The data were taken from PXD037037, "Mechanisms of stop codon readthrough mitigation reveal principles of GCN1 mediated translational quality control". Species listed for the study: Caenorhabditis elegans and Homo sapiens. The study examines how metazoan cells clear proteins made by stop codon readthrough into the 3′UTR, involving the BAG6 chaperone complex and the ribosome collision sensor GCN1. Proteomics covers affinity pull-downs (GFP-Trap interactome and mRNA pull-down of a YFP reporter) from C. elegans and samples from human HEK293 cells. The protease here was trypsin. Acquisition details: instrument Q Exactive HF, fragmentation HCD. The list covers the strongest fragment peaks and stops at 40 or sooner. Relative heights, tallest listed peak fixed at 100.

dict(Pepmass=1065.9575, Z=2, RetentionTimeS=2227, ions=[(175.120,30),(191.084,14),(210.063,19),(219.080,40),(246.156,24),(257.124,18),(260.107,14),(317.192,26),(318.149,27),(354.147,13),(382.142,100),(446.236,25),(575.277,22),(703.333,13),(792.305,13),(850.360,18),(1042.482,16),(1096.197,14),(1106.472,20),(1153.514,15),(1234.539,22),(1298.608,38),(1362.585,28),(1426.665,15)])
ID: M(ox)AYMQQQQQQM(ox)QEEAAR - 99%
Chemical formula: C84H135N27O32S3
Share of listed intensity explained: 85%
Backbone bonds with an ion: 12 of 16
Annotation: 382.142 -> b3, 219.080 -> b2, 1298.608 -> y11-CH4SO, 175.120 -> y1, 1362.585 -> y11, 317.192 -> y3, 446.236 -> y4, 246.156 -> y2, 575.277 -> y5, 1234.539 -> y10, 1106.472 -> y9, 257.124 -> internal QQ, 850.360 -> y7, 1042.482 -> y9-CH4SO, 1426.665 -> y12-CH4SO, 260.107 -> internal MQ, 191.084 -> a2, 354.147 -> a3, 703.333 -> y6